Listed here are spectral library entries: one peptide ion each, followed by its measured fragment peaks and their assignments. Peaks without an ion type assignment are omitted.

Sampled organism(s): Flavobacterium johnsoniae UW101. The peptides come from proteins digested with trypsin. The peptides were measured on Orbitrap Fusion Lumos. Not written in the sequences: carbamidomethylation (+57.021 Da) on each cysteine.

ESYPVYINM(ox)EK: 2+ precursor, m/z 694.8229
129.102 13% <y1-H2O+>
136.075 100% <Y immonium>
147.112 6% <y1+>
169.133 48% <int PV-CO>
189.087 7% <a2+>
197.128 28% <int PV>
199.071 21% <b2-H2O+>
217.081 17% <b2+>
276.155 6% <y2+>
360.193 13% <int YPV>
362.135 11% <b3-H2O+>
391.198 7% <int YIN>
423.192 7% <y3+>
459.188 7% <b4-H2O+>
505.256 22% <y8++>
520.206 7% <y4-NH3+>
537.234 29% <y4+>
586.321 8% <y5-CH4SO+>
586.788 6% <y9++>
650.318 25% <y5+>
749.384 34% <y6-CH4SO+>
813.381 77% <y6+>
848.455 12% <y7-CH4SO+>
912.448 26% <y7+>
945.504 55% <y8-CH4SO+>
1009.501 67% <y8+>
Probability: 0.99

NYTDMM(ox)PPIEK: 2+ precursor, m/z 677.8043
129.102 22% <y1-H2O+>
136.075 43% <Y immonium>
147.112 13% <y1+>
250.118 86% <a2+>
261.087 7% <b2-NH3+>
278.113 18% <b2+>
437.240 13% <int PPIE>
486.291 12% <y4+>
583.345 100% <y5+>
730.383 15% <y6+>
861.417 13% <y7+>
912.448 12% <y8-CH4SO+>
976.447 21% <y8+>
1013.500 30% <y9-CH4SO+>
1077.497 45% <y9+>
Probability: 0.95
Alternative assignments: NYTDM(ox)MPPIEK (0.05)

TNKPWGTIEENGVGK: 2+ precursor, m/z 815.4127
204.134 18% <y2+>
216.097 23% <b2+>
243.145 7% <int NK>
284.139 7% <int PW>
326.182 8% <b3-H2O+>
327.166 16% <b3-NH3+>
341.159 7% <int PWG>
474.264 7% <y5+>
603.309 13% <y6+>
643.821 7% <y12++>
698.860 7% <y13-H2O++>
732.354 11% <y7+>
1003.504 22% <y10+>
1189.582 17% <y11+>
1268.628 7% <y12-H2O+>
1286.633 100% <y12+>
Probability: 0.99

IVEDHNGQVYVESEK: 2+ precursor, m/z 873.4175
147.112 51% <y1+>
185.164 55% <a2+>
199.071 8% <int ES-H2O>
213.159 39% <b2+>
217.081 9% <int ES>
225.097 8% <int DH-CO>
229.117 14% <int VE>
252.109 13% <int HN>
253.092 12% <int DH>
258.144 29% <y2-H2O+>
263.138 14% <int VY>
276.155 28% <y2+>
345.176 12% <y3-H2O+>
363.187 100% <y3+>
364.124 11% <int EDH-H2O>
382.135 13% <int EDH>
474.219 28% <y4-H2O+>
492.229 73% <y4+>
496.743 10% <b9++>
566.293 40% <a5+>
578.273 12% <b10++>
591.298 38% <y5+>
594.288 28% <b5+>
645.309 34% <y11++>
702.823 23% <y12++>
708.329 28% <b6+>
754.360 71% <y6+>
758.338 17% <y13-H2O++>
758.836 25% <y13-NH3++>
765.349 14% <b7+>
767.344 26% <y13++>
816.875 17% <y14++>
817.380 19% <y14++ M+1>
853.428 35% <y7+>
864.415 23% <p-H2O++>
864.909 32% <p-NH3++>
875.399 12% <b8-H2O+>
876.387 10% <b8-NH3+>
893.408 64% <b8+>
964.479 17% <a9+>
974.467 17% <b9-H2O+>
975.456 20% <b9-NH3+>
992.477 91% <b9+>
1038.507 76% <y9+>
1127.546 9% <a10+>
1135.525 15% <y10-NH3+>
1138.515 16% <b10-NH3+>
1152.550 81% <y10+>
1155.540 61% <b10+>
1254.607 31% <b11+>
1289.609 28% <y11+>
1366.636 9% <b12-NH3+>
1383.655 24% <b12+>
1404.635 19% <y12+>
1452.673 8% <b13-H2O+>
1533.678 26% <y13+>
Probability: 0.99